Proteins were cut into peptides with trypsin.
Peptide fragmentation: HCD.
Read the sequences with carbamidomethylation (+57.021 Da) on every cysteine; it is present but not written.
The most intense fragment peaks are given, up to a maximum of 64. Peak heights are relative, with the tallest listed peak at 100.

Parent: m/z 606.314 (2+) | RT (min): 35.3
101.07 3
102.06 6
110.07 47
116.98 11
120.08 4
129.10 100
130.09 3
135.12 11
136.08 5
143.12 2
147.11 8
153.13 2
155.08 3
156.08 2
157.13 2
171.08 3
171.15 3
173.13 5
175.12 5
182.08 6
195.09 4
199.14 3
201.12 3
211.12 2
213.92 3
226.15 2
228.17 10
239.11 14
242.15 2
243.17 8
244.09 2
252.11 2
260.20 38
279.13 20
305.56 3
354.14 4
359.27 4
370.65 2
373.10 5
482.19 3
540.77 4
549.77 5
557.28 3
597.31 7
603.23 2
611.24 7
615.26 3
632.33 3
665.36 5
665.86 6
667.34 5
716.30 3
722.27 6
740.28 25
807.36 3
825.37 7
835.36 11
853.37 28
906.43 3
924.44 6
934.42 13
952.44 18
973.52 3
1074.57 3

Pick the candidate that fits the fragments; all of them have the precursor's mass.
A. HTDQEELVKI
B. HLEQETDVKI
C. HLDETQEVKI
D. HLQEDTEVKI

HTDQEELVKI, option A.

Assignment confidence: 0.99
What each peak is:
260.20	y2
359.27	y3
973.52	y8
1074.57	y9
239.11	b2
354.14	b3
482.19	b4
611.24	b5
740.28	b6
370.65	b6²⁺
853.37	b7
952.44	b8
540.77	b9²⁺
243.17	y2-NH3
722.27	b6-H2O
835.36	b7-H2O
934.42	b8-H2O
211.12	a2
825.37	a7
924.44	a8
597.31	p-H2O²⁺
228.17	VK internal
244.09	DQ internal
101.07	imm(Q)
102.06	imm(E)
110.07	imm(H)